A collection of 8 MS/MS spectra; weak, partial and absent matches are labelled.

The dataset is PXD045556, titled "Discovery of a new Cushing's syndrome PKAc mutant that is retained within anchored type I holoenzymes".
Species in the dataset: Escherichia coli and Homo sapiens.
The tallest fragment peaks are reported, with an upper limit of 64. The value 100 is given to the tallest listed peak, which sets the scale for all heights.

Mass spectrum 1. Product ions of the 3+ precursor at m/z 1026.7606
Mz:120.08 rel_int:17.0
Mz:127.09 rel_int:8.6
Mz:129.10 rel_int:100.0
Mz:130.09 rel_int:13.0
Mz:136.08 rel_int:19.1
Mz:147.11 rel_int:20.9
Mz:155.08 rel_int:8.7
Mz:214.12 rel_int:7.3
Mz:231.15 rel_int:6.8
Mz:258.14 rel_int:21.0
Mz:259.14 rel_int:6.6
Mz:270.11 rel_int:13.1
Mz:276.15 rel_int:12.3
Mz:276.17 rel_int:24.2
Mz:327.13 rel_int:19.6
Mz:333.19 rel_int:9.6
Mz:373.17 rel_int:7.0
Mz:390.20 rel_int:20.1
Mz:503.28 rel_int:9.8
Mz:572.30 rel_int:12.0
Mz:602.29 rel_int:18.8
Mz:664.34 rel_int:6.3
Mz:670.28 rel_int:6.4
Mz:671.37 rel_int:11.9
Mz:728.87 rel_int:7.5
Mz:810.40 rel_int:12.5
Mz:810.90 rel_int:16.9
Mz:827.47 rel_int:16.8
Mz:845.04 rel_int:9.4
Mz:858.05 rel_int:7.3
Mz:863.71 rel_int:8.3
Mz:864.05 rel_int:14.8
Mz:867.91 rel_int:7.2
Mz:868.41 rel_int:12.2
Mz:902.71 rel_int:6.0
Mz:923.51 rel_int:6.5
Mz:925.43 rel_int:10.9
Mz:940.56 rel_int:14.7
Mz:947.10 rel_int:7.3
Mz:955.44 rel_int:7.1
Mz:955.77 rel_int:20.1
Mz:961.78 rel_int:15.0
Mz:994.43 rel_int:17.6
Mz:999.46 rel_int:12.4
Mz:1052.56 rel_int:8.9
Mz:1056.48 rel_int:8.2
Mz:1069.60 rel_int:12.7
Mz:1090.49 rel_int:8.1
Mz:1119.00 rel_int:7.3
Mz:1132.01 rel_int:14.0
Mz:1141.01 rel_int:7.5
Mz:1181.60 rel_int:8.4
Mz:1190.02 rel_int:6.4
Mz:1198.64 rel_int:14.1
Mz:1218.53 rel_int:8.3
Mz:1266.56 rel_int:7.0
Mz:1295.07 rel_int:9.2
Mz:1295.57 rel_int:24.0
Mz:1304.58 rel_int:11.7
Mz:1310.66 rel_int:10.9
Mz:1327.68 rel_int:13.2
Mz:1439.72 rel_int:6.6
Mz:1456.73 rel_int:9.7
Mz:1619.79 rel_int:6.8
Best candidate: FKGPGDTS[+79.9663]NFDDYEEEEIRVS[+79.9663]INEK (70%); or FKGPGDT[+79.9663]SNFDDYEEEEIRVS[+79.9663]INEK (30%)
The peaks do not settle the modification site.
Peaks accounted for (top candidate):
* 120.08 = Imm-F
* 127.09 = GP-CO internal
* 129.10 = y1-H2O
* 130.09 = y1-NH3
* 136.08 = Imm-Y
* 147.11 = y1
* 155.08 = GP internal
* 258.14 = y2-H2O
* 259.14 = b2-NH3
* 270.11 = PGD internal
* 276.15 = y2
* 276.17 = b2
* 327.13 = y5-NH3++
* 333.19 = b3
* 373.17 = y3-NH3
* 390.20 = y3
* 503.28 = y4
* 572.30 = y5-H3PO4
* 602.29 = b6
* 664.34 = y11-H3PO4++
* 670.28 = y5
* 671.37 = y6-H3PO4
* 728.87 = y12-H3PO4++
* 810.40 = y13-H3PO4++
* 810.90 = y13-H3PO4++ isotope
* 827.47 = y7-H3PO4
* 867.91 = y14-H3PO4++
* 868.41 = y14-H3PO4++ isotope
* 940.56 = y8-H3PO4
* 1069.60 = y9-H3PO4
* 1198.64 = y10-H3PO4
* 1327.68 = y11-H3PO4
* 1456.73 = y12-H3PO4
* 1619.79 = y13-H3PO4

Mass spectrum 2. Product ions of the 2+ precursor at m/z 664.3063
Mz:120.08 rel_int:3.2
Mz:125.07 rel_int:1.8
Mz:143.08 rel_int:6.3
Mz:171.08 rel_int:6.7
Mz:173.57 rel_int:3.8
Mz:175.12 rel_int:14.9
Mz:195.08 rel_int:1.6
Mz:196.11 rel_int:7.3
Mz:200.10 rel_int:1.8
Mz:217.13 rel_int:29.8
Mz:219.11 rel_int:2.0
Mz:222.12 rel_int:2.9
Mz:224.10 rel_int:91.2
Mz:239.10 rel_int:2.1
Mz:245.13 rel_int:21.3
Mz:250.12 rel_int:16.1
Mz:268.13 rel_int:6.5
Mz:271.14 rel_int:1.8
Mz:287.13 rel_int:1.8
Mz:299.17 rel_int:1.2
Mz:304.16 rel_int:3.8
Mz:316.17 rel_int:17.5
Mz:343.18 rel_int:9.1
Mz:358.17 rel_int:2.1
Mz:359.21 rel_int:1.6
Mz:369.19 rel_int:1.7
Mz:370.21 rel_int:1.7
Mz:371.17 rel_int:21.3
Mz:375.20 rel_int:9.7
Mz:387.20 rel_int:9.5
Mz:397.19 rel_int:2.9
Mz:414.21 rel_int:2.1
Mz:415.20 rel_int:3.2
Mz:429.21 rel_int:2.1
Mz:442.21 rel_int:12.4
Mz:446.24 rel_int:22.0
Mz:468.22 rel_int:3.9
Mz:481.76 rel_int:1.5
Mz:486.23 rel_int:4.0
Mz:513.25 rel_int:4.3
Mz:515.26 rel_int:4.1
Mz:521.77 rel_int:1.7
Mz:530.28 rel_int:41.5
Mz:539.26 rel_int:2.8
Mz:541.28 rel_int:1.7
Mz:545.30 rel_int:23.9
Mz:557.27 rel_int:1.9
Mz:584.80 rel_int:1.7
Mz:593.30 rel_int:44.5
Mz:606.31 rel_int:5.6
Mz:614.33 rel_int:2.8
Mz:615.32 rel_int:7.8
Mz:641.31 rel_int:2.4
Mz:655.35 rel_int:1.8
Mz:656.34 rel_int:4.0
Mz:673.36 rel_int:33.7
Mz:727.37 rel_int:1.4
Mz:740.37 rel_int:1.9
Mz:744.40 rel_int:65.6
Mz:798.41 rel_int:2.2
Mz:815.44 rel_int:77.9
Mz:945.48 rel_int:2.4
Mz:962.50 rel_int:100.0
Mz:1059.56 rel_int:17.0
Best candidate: ST[+79.9663]PFAAQVAAER (50%); or S[+79.9663]TPFAAQVAAER (50%)
The peaks do not settle the modification site.
Peaks accounted for (top candidate):
* 120.08 = Imm-F
* 143.08 = AA internal
* 171.08 = b2-H3PO4
* 175.12 = y1
* 200.10 = AQ internal
* 217.13 = PF-CO internal
* 219.11 = FA internal
* 245.13 = PF internal
* 268.13 = b3-H3PO4
* 271.14 = AAQ internal
* 287.13 = y2-NH3
* 299.17 = AQV internal
* 304.16 = y2
* 316.17 = PFA internal
* 358.17 = y3-NH3
* 370.21 = AAQV internal
* 375.20 = y3
* 387.20 = PFAA internal
* 415.20 = b4-H3PO4
* 429.21 = y4-NH3
* 446.24 = y4
* 481.76 = y9++
* 486.23 = b5-H3PO4
* 515.26 = PFAAQ internal
* 521.77 = y10-NH3++
* 530.28 = y10++
* 545.30 = y5
* 557.27 = b6-H3PO4
* 614.33 = PFAAQV internal
* 615.32 = parent-H3PO4++
* 655.35 = y6-H2O
* 656.34 = y6-NH3
* 673.36 = y6
* 727.37 = y7-NH3
* 744.40 = y7
* 798.41 = y8-NH3
* 815.44 = y8
* 945.48 = y9-NH3
* 962.50 = y9
* 1059.56 = y10

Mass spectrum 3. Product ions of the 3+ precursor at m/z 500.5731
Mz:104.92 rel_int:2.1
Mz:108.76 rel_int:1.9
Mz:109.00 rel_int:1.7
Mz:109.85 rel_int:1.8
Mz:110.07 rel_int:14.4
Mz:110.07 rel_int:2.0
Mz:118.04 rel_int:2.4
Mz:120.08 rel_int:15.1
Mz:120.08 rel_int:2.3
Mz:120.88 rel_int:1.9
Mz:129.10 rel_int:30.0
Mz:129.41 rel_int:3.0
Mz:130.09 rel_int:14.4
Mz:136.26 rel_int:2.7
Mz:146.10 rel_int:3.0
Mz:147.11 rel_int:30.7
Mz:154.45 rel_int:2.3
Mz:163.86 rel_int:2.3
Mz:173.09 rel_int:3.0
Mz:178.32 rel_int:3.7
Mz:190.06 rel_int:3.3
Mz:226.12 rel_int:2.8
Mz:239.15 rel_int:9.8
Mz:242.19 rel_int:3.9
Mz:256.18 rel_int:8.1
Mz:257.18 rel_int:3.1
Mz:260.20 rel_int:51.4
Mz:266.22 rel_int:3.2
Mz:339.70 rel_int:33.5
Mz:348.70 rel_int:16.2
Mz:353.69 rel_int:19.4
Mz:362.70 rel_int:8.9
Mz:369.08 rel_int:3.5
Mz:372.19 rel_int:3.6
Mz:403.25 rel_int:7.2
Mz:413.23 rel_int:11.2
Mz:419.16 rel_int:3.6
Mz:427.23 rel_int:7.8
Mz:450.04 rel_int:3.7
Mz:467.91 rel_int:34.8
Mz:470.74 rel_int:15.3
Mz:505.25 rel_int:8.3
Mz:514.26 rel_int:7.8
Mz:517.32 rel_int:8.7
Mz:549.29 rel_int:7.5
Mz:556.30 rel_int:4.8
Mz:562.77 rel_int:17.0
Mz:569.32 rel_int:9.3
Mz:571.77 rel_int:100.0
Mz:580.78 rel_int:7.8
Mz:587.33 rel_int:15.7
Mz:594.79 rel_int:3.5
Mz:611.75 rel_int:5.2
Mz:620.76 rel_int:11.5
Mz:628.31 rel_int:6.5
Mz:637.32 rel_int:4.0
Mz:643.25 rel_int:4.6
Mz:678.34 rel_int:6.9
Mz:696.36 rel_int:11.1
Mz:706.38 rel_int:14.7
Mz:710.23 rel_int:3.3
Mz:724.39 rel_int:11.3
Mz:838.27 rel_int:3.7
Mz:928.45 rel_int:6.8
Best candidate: VRFPS[+79.9663]HFSSDLK (95%)
Cleavages seen: 6 of 11
Peaks accounted for:
* 110.07 = Imm-H
* 120.08 = b2-NH3++
* 129.10 = y1-H2O
* 130.09 = y1-NH3
* 147.11 = y1
* 239.15 = b2-NH3
* 242.19 = y2-H2O
* 256.18 = b2
* 257.18 = b2 isotope
* 260.20 = y2
* 353.69 = b6-H3PO4++
* 403.25 = b3
* 427.23 = b7-H3PO4++
* 467.91 = parent-H3PO4+++
* 470.74 = b8-H3PO4++
* 514.26 = b9-H3PO4++
* 549.29 = y5
* 569.32 = b5-H3PO4
* 571.77 = b10-H3PO4++
* 611.75 = b10-H2O++
* 620.76 = b10++
* 628.31 = b11-H3PO4++
* 678.34 = y6-H2O
* 696.36 = y6
* 706.38 = b6-H3PO4

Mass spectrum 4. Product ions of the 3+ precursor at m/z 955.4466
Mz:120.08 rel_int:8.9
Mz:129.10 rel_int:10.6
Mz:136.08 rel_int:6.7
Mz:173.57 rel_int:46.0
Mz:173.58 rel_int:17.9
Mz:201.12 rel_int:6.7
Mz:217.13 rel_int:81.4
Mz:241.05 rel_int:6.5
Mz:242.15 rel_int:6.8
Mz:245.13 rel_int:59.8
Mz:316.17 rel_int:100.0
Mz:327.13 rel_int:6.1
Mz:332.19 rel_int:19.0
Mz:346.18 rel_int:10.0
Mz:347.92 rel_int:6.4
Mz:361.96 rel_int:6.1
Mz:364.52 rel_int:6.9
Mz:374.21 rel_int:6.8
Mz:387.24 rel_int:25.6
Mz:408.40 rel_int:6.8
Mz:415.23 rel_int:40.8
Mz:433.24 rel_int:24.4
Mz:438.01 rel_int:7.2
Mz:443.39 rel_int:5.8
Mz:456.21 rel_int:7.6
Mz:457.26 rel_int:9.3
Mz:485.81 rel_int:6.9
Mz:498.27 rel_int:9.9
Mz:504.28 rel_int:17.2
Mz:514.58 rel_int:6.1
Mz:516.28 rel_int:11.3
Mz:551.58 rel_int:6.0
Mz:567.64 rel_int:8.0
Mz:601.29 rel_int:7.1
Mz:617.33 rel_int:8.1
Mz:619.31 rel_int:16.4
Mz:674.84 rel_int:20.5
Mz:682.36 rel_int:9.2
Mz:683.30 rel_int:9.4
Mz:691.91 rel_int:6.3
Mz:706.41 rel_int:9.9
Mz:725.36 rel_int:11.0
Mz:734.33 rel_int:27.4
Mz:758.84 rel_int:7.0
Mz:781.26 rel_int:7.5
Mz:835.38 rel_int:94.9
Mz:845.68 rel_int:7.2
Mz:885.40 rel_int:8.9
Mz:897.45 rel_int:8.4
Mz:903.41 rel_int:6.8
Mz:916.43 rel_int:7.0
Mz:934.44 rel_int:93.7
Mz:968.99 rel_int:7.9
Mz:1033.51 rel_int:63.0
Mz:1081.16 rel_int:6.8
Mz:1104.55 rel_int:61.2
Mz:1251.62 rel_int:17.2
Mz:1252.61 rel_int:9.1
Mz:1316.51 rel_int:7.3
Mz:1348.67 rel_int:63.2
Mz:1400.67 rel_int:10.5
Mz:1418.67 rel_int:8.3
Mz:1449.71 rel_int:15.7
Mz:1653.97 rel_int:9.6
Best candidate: MIAVTTTS[+79.9663]GTGSEVTPFAVVTDDATGQK (45%); or MIAVTTTSGTGS[+79.9663]EVTPFAVVTDDATGQK (25%); or MIAVTTT[+79.9663]SGTGSEVTPFAVVTDDATGQK (15%); or MIAVTTTSGT[+79.9663]GSEVTPFAVVTDDATGQK (10%)
The peaks do not settle the modification site.
Peaks accounted for (top candidate):
* 120.08 = Imm-F
* 129.10 = y1-H2O
* 201.12 = VT internal
* 217.13 = a2
* 245.13 = b2
* 316.17 = b3
* 332.19 = y3
* 346.18 = TPF internal
* 387.24 = a4
* 415.23 = b4
* 433.24 = y4
* 498.27 = b5-H2O
* 504.28 = y5
* 516.28 = b5
* 601.29 = y6-H2O
* 617.33 = b6
* 619.31 = y6
* 674.84 = y13++
* 725.36 = y14++
* 734.33 = y7
* 835.38 = y8
* 916.43 = y9-H2O
* 934.44 = y9
* 1033.51 = y10
* 1104.55 = y11
* 1251.62 = y12
* 1252.61 = y12 isotope
* 1348.67 = y13
* 1418.67 = b15-H3PO4
* 1449.71 = y14

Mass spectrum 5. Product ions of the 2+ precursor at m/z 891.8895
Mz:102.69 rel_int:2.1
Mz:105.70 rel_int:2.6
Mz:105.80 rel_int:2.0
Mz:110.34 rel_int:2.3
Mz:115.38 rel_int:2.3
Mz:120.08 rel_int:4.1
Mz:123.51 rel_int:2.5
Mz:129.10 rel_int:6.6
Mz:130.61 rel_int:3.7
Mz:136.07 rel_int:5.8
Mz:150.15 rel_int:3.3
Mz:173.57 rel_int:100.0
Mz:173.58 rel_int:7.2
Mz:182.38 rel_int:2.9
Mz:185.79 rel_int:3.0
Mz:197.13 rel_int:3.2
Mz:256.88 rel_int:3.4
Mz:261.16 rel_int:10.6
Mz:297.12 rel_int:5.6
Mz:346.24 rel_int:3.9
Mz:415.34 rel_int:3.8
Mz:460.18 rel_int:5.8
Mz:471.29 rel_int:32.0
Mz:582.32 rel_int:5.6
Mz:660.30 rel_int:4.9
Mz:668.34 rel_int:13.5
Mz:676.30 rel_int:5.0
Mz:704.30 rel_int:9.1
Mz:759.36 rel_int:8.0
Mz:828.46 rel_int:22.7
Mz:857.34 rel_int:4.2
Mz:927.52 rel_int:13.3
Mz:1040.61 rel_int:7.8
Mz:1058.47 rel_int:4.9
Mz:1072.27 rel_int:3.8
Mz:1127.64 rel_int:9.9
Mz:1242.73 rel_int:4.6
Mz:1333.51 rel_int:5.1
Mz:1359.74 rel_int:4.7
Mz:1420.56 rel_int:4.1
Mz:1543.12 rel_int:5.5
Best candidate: unidentified

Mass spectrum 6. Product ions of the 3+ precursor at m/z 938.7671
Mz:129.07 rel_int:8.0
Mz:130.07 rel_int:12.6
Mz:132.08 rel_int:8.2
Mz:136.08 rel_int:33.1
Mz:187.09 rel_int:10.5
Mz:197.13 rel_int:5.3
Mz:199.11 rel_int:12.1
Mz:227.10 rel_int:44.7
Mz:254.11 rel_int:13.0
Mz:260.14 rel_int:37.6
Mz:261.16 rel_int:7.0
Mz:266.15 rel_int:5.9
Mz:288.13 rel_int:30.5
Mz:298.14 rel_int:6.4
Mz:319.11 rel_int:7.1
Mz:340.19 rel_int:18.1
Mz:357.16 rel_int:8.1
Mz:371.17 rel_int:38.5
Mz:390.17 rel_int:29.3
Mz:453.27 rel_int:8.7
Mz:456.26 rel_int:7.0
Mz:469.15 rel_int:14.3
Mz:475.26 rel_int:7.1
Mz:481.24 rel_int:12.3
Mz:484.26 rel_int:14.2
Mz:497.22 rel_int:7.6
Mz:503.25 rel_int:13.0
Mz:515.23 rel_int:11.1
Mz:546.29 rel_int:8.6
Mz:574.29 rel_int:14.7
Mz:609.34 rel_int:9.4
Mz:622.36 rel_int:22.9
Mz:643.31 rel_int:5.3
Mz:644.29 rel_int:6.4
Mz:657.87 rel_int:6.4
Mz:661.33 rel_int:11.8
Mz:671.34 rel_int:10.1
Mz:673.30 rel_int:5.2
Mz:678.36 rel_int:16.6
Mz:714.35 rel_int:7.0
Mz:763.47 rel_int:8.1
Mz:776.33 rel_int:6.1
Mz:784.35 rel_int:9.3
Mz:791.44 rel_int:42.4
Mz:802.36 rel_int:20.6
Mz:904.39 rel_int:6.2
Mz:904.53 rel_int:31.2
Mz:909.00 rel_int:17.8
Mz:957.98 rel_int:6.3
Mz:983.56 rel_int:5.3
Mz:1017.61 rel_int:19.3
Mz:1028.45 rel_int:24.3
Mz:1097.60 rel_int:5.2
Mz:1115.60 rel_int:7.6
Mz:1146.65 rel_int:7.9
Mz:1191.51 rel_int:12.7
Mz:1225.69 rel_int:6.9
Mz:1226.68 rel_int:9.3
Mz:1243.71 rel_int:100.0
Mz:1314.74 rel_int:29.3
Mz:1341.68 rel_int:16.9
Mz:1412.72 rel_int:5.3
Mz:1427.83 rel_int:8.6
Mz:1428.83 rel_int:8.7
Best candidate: TWT[+79.9663]LC[+57.0215]GTPEYLAPEIILS[+79.9663]KGYNK (75%); or TWTLC[+57.0215]GT[+79.9663]PEYLAPEIILS[+79.9663]KGYNK (10%); or T[+79.9663]WTLC[+57.0215]GTPEYLAPEIILS[+79.9663]KGYNK (10%)
The peaks do not settle the modification site.
Peaks accounted for (top candidate):
* 136.08 = Imm-Y
* 199.11 = TP internal
* 227.10 = PE internal
* 260.14 = a2
* 261.16 = y2
* 288.13 = b2
* 298.14 = APE internal
* 319.11 = C[+57.0215]GT internal
* 340.19 = PEI internal
* 371.17 = b3-H3PO4
* 390.17 = PEY internal
* 453.27 = PEII internal
* 469.15 = b3
* 481.24 = y4
* 484.26 = b4-H3PO4
* 503.25 = PEYL internal
* 574.29 = PEYLA internal
* 609.34 = y5
* 622.36 = y11-H3PO4++
* 644.29 = b5-H3PO4
* 657.87 = y12-H3PO4++
* 671.34 = y11++
* 678.36 = y6-H3PO4
* 776.33 = y6
* 791.44 = y7-H3PO4
* 802.36 = b7-H3PO4
* 904.53 = y8-H3PO4
* 909.00 = y16-H3PO4++
* 957.98 = y16++
* 1017.61 = y9-H3PO4
* 1028.45 = b9-H3PO4
* 1146.65 = y10-H3PO4
* 1191.51 = b10-H3PO4
* 1243.71 = y11-H3PO4
* 1314.74 = y12-H3PO4
* 1341.68 = y11
* 1412.72 = y12
* 1427.83 = y13-H3PO4
* 1428.83 = y13-H3PO4 isotope

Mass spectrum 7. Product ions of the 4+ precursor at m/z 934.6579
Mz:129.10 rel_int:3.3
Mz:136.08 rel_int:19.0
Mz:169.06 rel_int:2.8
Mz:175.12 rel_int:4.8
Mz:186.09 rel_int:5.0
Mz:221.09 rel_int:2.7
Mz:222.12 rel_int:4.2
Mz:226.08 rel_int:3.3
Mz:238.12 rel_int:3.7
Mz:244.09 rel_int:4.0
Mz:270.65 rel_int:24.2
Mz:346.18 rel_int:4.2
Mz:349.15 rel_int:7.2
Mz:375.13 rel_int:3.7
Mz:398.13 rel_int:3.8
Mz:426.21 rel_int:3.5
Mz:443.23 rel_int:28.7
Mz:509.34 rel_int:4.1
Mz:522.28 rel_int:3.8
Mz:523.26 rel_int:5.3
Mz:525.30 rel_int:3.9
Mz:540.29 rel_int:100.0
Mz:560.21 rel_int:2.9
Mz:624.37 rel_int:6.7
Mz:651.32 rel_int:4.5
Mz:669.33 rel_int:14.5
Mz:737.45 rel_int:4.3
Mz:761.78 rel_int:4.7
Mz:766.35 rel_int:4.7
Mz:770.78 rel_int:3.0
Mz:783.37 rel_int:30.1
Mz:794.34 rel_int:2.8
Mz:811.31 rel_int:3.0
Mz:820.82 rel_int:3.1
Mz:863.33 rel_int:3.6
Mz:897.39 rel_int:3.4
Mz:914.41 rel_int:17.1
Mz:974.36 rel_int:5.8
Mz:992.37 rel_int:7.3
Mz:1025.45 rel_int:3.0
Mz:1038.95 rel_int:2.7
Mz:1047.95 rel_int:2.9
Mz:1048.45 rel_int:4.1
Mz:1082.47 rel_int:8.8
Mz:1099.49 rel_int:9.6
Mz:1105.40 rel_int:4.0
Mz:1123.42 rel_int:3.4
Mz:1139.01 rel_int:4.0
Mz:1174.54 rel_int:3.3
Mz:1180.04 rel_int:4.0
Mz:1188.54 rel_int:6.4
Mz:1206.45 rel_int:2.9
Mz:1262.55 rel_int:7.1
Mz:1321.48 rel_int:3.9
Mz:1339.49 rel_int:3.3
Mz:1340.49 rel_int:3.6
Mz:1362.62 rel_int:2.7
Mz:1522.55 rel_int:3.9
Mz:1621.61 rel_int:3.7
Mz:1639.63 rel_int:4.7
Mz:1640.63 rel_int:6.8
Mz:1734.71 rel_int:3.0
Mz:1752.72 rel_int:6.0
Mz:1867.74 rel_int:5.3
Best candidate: EGNDFYHEMTDS[+79.9663]NVIDKVSLVYGQMNEPPGNR (55%); or EGNDFYHEMTDSNVIDKVS[+79.9663]LVYGQMNEPPGNR (35%); or EGNDFYHEMT[+79.9663]DSNVIDKVSLVYGQMNEPPGNR (5%)
The peaks do not settle the modification site.
Peaks accounted for (top candidate):
* 136.08 = Imm-Y
* 169.06 = b2-H2O
* 175.12 = y1
* 186.09 = GQ internal
* 221.09 = YG internal
* 222.12 = y4++
* 226.08 = NE-H2O internal
* 244.09 = NE internal
* 270.65 = y5++
* 346.18 = y3
* 349.15 = YGQ internal
* 375.13 = MNE internal
* 398.13 = b4-H2O
* 426.21 = y4-NH3
* 443.23 = y4
* 523.26 = y5-NH3
* 540.29 = y5
* 651.32 = y6-H2O
* 669.33 = y6
* 761.78 = b13-H3PO4++
* 766.35 = y7-NH3
* 783.37 = y7
* 811.31 = b14-H3PO4++
* 863.33 = b7
* 897.39 = y8-NH3
* 914.41 = y8
* 974.36 = b16++
* 992.37 = b8
* 1025.45 = y9-NH3
* 1038.95 = b18-H3PO4++
* 1082.47 = y10-NH3
* 1099.49 = y10
* 1105.40 = b9-H2O
* 1123.42 = b9
* 1139.01 = b20-H3PO4++
* 1188.54 = b21-H3PO4++
* 1206.45 = b10-H2O
* 1262.55 = y11
* 1321.48 = b11-H2O
* 1339.49 = b11
* 1340.49 = b11 isotope
* 1362.62 = b24-H3PO4++
* 1522.55 = b13-H3PO4
* 1621.61 = b14-H3PO4
* 1734.71 = b15-H3PO4

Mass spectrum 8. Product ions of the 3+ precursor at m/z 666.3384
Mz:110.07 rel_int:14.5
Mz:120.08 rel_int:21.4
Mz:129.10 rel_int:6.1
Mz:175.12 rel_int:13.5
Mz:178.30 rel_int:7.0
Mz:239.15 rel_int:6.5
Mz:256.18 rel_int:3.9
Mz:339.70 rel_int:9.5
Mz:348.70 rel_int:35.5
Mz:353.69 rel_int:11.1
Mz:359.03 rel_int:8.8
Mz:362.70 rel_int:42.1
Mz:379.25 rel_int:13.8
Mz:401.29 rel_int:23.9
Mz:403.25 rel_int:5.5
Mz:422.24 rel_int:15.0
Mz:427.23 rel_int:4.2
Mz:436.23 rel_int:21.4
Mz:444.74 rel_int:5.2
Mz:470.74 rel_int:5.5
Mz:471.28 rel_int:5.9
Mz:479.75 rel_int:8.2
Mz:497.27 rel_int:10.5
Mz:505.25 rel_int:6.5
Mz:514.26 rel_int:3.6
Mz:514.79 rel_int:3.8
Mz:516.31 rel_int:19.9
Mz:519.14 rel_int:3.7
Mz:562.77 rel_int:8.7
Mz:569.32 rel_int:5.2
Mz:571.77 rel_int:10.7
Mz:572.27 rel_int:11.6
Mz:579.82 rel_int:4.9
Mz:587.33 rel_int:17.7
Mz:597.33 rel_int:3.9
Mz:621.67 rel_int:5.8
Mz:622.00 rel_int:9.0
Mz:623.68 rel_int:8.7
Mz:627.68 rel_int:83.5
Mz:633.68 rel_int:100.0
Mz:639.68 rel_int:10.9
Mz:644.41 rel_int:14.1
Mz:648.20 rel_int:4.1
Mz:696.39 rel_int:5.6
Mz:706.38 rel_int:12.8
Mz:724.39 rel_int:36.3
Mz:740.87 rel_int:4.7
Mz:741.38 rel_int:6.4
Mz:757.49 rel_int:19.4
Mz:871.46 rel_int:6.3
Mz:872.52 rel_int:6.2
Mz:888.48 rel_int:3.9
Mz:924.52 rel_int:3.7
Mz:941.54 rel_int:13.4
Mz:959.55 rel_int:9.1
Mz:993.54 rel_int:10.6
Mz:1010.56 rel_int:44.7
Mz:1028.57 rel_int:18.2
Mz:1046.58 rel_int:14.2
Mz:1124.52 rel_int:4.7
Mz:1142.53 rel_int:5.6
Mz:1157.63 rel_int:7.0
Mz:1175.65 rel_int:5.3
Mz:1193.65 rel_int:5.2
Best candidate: VRFPSHFSS[+79.9663]DLKDLLR (75%); or VRFPSHFS[+79.9663]SDLKDLLR (25%)
The peaks do not settle the modification site.
Peaks accounted for (top candidate):
* 110.07 = Imm-H
* 120.08 = b2-NH3++
* 175.12 = y1
* 239.15 = b2-NH3
* 256.18 = b2
* 353.69 = b6-H2O++
* 362.70 = b6++
* 379.25 = y6++
* 401.29 = y3
* 403.25 = b3
* 427.23 = b7-H2O++
* 436.23 = b7++
* 470.74 = b8-H2O++
* 471.28 = y8-H3PO4++
* 479.75 = b8++
* 514.26 = b9-H3PO4++
* 514.79 = y9-H3PO4++
* 516.31 = y4
* 569.32 = b5-H2O
* 571.77 = b10-H3PO4++
* 572.27 = b10-H3PO4++ isotope
* 587.33 = b5
* 633.68 = parent-H3PO4+++
* 644.41 = y5
* 696.39 = a6
* 706.38 = b6-H2O
* 724.39 = b6
* 757.49 = y6
* 871.46 = b7
* 872.52 = y7
* 941.54 = y8-H3PO4
* 1028.57 = y9-H3PO4
* 1142.53 = b10-H3PO4
* 1175.65 = y10-H3PO4